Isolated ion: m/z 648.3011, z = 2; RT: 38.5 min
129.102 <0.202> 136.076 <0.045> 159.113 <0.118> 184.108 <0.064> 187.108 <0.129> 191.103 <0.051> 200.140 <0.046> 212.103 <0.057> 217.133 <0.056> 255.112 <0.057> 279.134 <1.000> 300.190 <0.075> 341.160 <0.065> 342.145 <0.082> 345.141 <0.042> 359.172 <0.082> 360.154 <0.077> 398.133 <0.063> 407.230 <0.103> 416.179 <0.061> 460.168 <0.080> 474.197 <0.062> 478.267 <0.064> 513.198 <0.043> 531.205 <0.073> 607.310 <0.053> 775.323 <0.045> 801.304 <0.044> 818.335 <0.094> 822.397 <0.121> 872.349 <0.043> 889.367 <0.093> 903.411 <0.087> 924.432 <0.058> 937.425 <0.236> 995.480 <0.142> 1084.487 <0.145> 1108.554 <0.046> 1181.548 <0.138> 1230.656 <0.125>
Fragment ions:
136.076: imm Y
184.108: a2+
200.140: internal AK
212.103: b2+
279.134: y2+
341.160: b3-H2O+
342.145: b3-NH3+
345.141: internal SQE
359.172: b3+
360.154: internal PFD
407.230: y3+
416.179: internal SQEA
460.168: internal DSQE
474.197: b4+
478.267: y4+
607.310: y5+
801.304: b7-NH3+
818.335: b7+
822.397: y7+
872.349: b8-NH3+
889.367: b8+
937.425: y8+
1084.487: y9+
1181.548: y10+
Proposed sequence: NPFDSQEAKPY (almost certain)
Chemical formula: C58H82N14O20; Calculated mass: 1294.5830 Da; Precursor error: +3.6 ppm; Share of listed intensity explained: 68%; Backbone bonds with an ion: 8 of 10; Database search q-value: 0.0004; Observed mass: 1294.588 Da; Order not fixed by the main ion series: S5-Q6, P10-Y11

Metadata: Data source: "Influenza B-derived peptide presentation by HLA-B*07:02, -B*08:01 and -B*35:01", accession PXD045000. Species of origin: Homo sapiens. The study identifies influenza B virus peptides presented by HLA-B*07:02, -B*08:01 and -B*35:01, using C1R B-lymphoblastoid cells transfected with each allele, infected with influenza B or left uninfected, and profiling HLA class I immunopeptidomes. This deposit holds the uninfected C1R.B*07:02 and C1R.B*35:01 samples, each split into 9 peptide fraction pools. Sample details: strain: C1R.B*35:01; material: B-lymphoblastoid cells; genotype: transfected with HLA-B*35:01; treatment: uninfected; extract: HLA class I peptides immunopurified with W6/32 antibody; fraction: pool 4. Was there a digestion step? No, the peptides were measured without protease treatment. MS/MS acquired on Q Exactive.